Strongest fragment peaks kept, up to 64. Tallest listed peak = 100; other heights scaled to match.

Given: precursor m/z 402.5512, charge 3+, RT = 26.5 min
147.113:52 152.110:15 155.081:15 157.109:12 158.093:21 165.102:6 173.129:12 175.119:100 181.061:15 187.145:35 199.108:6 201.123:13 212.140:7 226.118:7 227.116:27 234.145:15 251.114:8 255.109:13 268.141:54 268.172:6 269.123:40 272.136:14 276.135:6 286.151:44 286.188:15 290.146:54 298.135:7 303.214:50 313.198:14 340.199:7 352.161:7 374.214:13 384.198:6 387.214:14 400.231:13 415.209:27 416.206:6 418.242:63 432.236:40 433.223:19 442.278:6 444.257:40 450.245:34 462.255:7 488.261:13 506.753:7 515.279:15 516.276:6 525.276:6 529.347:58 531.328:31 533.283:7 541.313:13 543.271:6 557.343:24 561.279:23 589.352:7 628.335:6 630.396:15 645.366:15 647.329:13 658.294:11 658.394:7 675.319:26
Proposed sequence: ERFQNLDRK, probability 0.99
Modifications: none | Monoisotopic mass: 1204.6313 Da | Precursor mass error: +0.4 ppm | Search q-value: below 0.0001 | Residues whose order the peaks leave open: E1-R2
Labelled peaks: 418.242 y3, 268.141 b2-H2O, 147.113 y1, 303.214 y2, 286.151 b2, 269.123 b2-NH3, 432.236 internal-RFQ, 531.328 y4, 415.209 b3-H2O, 675.319 b5, 561.279 b4, 433.223 b3, 152.110 y2^2, 286.188 y2-NH3, 645.366 y5, 387.214 y6^2, 272.136 b4-H2O^2, 647.329 a5, 400.231 y3-H2O, 658.294 b5-NH3, 533.283 a4, 628.335 y5-NH3, 543.271 b4-H2O, 276.135 internal-FQ

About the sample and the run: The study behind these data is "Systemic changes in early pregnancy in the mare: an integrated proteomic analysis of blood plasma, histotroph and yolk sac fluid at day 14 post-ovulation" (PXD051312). organism=Equus caballus. The peptides come from proteins digested with trypsin. The peptide ions were fragmented by HCD.